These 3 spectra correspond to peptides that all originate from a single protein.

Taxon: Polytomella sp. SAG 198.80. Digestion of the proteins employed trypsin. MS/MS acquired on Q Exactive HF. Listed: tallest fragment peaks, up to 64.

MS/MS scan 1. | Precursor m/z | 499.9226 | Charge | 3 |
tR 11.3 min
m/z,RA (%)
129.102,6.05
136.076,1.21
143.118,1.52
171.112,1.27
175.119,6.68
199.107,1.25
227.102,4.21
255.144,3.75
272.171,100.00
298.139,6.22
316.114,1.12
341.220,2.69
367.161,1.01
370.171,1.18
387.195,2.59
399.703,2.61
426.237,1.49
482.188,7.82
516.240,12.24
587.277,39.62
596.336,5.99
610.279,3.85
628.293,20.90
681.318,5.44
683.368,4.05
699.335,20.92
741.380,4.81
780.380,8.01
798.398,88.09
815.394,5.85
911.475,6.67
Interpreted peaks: 175.119 y1 +R | 272.171 y2 +P | 387.195 y3 +D | 516.240 y4 +E | 587.277 y5 +A | 815.394 y7 +DI | 171.112 b2 +VA | 596.336 b6 | 683.368 b7 +S | 798.398 b8 +D | 399.703 b8^2+ | 911.475 b9 +I | 255.144 y2-NH3 | 370.171 y3-NH3 | 780.380 b8-H2O | 143.118 a2 | 199.107 internal-PE-CO | 227.102 internal-PE | 298.139 internal-PEA | 316.114 internal-AED | 426.237 internal-AKPE
Ranking:
1. VAKPEASDIAEDPR 99%

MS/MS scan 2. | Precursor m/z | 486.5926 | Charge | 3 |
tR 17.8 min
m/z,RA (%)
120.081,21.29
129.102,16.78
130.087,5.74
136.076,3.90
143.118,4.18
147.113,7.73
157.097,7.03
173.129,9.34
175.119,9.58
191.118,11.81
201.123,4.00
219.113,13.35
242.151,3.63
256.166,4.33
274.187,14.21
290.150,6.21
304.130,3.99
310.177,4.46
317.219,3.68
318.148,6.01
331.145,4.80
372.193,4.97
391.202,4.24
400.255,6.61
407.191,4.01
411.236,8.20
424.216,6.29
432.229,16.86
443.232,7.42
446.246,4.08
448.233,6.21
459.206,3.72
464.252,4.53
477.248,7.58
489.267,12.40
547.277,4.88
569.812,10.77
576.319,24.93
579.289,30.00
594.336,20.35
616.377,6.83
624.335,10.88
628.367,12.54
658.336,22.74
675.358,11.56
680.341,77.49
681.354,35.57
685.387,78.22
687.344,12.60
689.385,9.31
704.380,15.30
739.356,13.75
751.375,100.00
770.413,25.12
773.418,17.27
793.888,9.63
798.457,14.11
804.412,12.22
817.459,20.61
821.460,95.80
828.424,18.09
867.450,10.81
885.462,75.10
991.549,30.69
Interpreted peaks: 147.113 y1 +K | 317.219 y3 +AV | 464.252 y4 +M(+15.99) | 658.336 y6 +GH | 885.462 y9 +GGL | 443.232 y9^2+ | 157.097 b2 +VG | 256.166 b3 +V | 687.344 b8 | 130.087 y1-NH3 | 400.255 y4-CH4SO | 446.246 y4-H2O | 594.336 y6-CH4SO | 821.460 y9-CH4SO | 411.236 y9-CH4SO^2+ | 129.102 a2
Ranking:
1. VGVM(+15.99)GLGGLGHM(+15.99)AVK 99%
Likely interfering peptide: FAATFAADR [z=2] - 175.119 y1 | 219.113 b2 | 290.150 b3 | 579.289 y5 | 680.341 b7 | 751.375 y7

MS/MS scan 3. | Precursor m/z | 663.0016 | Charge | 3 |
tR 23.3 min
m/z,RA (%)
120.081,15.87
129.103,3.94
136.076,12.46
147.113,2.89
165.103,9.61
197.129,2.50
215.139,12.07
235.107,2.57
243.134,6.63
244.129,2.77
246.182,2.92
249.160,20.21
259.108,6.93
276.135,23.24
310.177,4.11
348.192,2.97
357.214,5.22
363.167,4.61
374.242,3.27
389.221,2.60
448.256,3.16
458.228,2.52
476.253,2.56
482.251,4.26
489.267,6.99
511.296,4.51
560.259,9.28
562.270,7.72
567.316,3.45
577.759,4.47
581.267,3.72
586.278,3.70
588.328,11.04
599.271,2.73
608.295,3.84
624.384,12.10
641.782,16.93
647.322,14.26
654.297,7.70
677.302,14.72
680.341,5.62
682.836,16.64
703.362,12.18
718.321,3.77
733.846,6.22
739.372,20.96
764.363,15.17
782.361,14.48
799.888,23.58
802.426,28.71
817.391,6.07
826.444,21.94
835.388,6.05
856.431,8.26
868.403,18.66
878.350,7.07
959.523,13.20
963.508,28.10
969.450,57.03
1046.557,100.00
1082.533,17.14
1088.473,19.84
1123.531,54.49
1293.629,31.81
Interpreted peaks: 147.113 y1 +K | 246.182 y2 +V | 374.242 y3 +Q | 511.296 y4 +H | 624.384 y5 +L | 826.444 y7 +SD | 963.508 y8 +H | 482.251 y8^2+ | 1123.531 y9 +C(+57.02) | 562.270 y9^2+ | 1293.629 y11 +GI | 647.322 y11^2+ | 682.836 y12^2+ +A | 764.363 y13^2+ +Y | 799.888 y14^2+ +A | 856.431 y15^2+ +I | 276.135 b2 +FQ | 389.221 b3 +I | 129.103 y1-H2O | 357.214 y3-NH3 | 259.108 b2-NH3 | 348.192 internal-IAY | 363.167 internal-AYAG | 476.253 internal-QIAY | 120.081 imm(F) | 136.076 imm(Y)
Ranking:
1. FQIAYAGIC(+57.02)HSDLHQVK 99%

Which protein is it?
Enoyl reductase (ER) domain-containing protein (PPAR00522_LOCUS9525, A0A7S0UZI6, Polytomella parva).

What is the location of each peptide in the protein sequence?
VAKPEASDIAEDPR (6-19), FQIAYAGICHSDLHQVK (111-127), VGVMGLGGLGHMAVK (257-271).

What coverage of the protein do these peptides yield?
They account for 46 of the protein's 429 residues (11%).